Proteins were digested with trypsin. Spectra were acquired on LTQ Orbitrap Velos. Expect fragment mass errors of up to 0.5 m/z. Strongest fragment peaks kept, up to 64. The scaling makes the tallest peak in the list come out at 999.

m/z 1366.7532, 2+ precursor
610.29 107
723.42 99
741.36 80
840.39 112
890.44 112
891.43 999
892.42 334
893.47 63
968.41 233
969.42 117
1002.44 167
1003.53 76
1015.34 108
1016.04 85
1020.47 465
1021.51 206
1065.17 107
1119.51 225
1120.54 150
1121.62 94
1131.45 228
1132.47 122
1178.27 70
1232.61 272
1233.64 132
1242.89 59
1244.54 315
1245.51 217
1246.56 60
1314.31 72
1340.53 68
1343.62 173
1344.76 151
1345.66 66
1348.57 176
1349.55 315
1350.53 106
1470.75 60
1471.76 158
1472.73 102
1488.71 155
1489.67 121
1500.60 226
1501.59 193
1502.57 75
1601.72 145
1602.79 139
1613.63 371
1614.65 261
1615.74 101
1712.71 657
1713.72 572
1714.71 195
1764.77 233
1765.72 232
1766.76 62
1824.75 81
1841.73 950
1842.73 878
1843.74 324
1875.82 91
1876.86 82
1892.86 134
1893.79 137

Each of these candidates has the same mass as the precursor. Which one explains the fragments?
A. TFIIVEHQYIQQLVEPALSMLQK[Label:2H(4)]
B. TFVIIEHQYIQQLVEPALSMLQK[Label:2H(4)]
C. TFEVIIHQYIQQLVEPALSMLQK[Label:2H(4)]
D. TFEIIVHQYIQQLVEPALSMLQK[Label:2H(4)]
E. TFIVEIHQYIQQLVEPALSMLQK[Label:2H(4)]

Pick D, TFEIIVHQYIQQLVEPALSMLQK[Label:2H(4)]. Matches among the b and y ions: 20 for A, 20 for B, 21 for C, 23 for D and 20 for E.

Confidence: secure, 99%
Fragment ions: y(5) (610.29), y(6) (723.42), y(8) (891.43), y(9) (1020.47), y(10) (1119.51), y(11) (1232.61), y(13) (1488.71), y(14) (1601.72), y(15) (1764.77), y(16) (1892.86), y(18)++ (1065.17), y(20)++ (1178.27), y(21)++ (1242.89), b(7) (840.39), b(8) (968.41), b(9) (1131.45), b(10) (1244.54), b(12) (1500.60), b(13) (1613.63), b(14) (1712.71), b(15) (1841.73), y(9)-H2O (1002.44), y(12)-NH3 (1343.62), y(13)-H2O (1470.75), y(13)-NH3 (1471.76), b(15)-NH3 (1824.75), y(8) iso1 (892.42), b(8) iso1 (969.42), y(9)-H2O iso1 (1003.53), y(9) iso1 (1021.51), y(10) iso1 (1120.54), b(9) iso1 (1132.47), y(11) iso1 (1233.64), b(10) iso1 (1245.51), y(12)-NH3 iso1 (1344.76), y(13)-NH3 iso1 (1472.73), y(13) iso1 (1489.67), b(12) iso1 (1501.59), y(14) iso1 (1602.79), b(13) iso1 (1614.65), b(14) iso1 (1713.72), y(15) iso1 (1765.72), b(15) iso1 (1842.73), y(16) iso1 (1893.79)